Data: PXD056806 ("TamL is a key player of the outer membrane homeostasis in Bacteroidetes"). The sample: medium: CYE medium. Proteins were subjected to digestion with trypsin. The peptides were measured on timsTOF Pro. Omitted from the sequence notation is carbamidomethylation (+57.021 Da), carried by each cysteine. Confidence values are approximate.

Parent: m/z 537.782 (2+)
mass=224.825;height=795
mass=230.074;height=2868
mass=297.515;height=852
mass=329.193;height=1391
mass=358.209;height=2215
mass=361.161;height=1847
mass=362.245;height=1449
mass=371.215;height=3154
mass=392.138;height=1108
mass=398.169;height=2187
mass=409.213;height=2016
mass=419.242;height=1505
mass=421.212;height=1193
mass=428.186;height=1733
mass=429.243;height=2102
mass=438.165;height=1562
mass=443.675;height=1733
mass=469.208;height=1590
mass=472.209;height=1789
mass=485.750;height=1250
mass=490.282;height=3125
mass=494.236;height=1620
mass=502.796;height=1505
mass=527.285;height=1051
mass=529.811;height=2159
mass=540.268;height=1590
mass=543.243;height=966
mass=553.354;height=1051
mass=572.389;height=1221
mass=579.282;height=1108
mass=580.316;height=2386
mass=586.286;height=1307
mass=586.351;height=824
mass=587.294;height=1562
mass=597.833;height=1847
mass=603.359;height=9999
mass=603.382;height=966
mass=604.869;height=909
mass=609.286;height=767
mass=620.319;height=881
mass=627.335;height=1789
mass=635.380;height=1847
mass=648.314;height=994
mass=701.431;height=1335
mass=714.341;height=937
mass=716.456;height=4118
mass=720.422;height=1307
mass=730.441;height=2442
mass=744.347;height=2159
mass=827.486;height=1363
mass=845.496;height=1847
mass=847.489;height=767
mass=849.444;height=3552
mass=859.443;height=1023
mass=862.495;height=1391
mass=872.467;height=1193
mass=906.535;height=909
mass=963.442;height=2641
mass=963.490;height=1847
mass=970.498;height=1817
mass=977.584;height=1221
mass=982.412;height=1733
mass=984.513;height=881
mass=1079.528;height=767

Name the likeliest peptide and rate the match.
- NDELIALMR, probability 99%

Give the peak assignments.
b2 (230.07), y3 (419.24), b4 (472.21), y4 (490.28), y5 (603.36), y6 (716.46), y7-H2O (827.49), y7 (845.50)

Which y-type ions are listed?
y3, y4, y5, y6 and y7.

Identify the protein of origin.
Uncharacterized protein (Fjoh_4288, A5FBW9), residues 231 to 239.

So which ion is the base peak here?
m/z 603.359 is identified as y5, representing the last 5 residues (IALMR), charge 1+.

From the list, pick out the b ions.
b2 and b4.